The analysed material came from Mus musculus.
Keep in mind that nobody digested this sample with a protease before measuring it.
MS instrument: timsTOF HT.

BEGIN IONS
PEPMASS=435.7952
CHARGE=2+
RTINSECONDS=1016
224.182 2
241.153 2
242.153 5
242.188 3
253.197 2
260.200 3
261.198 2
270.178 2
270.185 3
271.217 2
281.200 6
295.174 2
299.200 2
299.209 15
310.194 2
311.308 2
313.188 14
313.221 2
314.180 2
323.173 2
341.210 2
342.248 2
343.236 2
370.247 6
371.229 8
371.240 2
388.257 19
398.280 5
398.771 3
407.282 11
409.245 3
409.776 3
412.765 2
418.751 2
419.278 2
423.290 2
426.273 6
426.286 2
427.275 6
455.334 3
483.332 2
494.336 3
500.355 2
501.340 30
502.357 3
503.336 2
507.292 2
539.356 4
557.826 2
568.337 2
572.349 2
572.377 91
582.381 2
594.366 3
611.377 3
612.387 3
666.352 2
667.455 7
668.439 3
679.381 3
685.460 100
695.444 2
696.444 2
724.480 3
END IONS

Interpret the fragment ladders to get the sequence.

The precursor has m/z 435.7952 and charge 2+, which gives a neutral mass of 869.576 Da.

Start at 19.018 (water plus a proton) and follow the y series from the C-terminus:
y2 260.200: +241.182 = a gap that may be K + L/I (this step gives no order)
y3 388.257: +128.057 = Q
y4 501.340: +113.083 = L/I
y5 572.377: +71.037 = A
y6 685.460: +113.083 = L/I
MH+ exceeds the last y ion by 185.12, corresponding to a gap that may be G + K (this step gives no order)

We read the b series from the N-terminus, starting from a proton (1.007):
b? 299.209: +298.202 = an unresolved gap
b? 370.247: +71.038 = A
b? 483.332: +113.085 = L/I
b? 724.480: +241.148 = a gap that may be L/I + Q (this step gives no order)
The gap from the last b ion to the whole peptide (MH+, less water) is 128.09, which corresponds to K

From b 724.480, y 260.200 and the neutral mass: 113.09 = L/I

Sequence with mass gaps: <185.12>LALQLK. L stands for leucine or isoleucine, which have the same mass.

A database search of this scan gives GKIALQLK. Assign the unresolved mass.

Gap 185.12 -> GK (185.116)
The whole peptide comes to 869.570 Da, against 869.576 measured.

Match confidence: 99%
Fragment annotation:
ion	m/z
y6	685.460
y5	572.377
y4	501.340
y3	388.257
b3	299.209
internal-ALQ	313.188
y7++	407.282
y3-NH3	371.229
b4	370.247
b3-H2O	281.200
prec-NH3++	427.275
internal-IALQ	426.273
internal-LQ	242.153
y2-H2O	242.188
y2	260.200
y7-NH3++	398.771
b7	724.480
y6-NH3	668.439
b6-NH3	594.366
a5	455.334
b5	483.332
y6++	343.236
a3	271.217
a4	342.248